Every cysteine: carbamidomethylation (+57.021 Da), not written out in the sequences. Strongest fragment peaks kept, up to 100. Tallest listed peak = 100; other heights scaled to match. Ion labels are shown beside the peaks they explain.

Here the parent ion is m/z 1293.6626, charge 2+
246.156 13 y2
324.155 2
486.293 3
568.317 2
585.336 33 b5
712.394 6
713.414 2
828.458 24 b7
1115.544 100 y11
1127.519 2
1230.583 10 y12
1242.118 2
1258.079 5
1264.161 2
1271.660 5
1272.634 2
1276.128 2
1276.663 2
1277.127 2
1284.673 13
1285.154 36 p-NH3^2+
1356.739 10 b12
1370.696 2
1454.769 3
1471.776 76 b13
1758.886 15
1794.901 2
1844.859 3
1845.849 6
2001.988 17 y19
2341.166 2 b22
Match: RITVDKDNTTIVDGAGGQQEIEAR, 0.60
Neutral mass: 2585.311 Da

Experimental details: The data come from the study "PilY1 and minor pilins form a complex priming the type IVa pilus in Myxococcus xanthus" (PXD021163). The origin of the sample is Myxococcus xanthus DK 1622. Experimental condition: strain: DK1622 derivative. enzyme=trypsin. Mass spectrometer used: Q Exactive.